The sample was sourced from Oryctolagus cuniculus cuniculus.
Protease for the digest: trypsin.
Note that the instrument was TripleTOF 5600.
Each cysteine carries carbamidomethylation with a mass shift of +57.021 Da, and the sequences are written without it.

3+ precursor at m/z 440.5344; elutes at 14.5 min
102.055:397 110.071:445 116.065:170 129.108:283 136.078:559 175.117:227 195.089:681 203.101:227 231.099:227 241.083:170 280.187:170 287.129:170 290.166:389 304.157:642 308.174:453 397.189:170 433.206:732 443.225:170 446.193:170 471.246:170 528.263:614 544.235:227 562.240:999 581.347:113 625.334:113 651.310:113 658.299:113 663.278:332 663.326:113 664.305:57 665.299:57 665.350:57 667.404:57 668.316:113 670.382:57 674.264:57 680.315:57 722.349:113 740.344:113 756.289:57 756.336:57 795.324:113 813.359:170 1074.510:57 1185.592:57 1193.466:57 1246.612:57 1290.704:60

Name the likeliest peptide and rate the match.
HGLYGETEEER
Reliability: 0.99

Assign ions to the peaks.
562.24 (y4) | 433.21 (y3) | 195.09 (b2) | 304.16 (y2) | 528.26 (b5) | 136.08 (Imm-Y) | 308.17 (b3) | 110.07 (Imm-H) | 102.06 (Imm-E) | 290.17 (b3-H2O) | 175.12 (y1) | 231.10 (internal ET) | 544.24 (y4-H2O) | 740.34 (b7-H2O)

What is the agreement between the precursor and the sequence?
Expected m/z 440.5336; deviation +1.8 ppm.

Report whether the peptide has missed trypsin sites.
There are none.

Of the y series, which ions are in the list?
y1, y2, y3 and y4.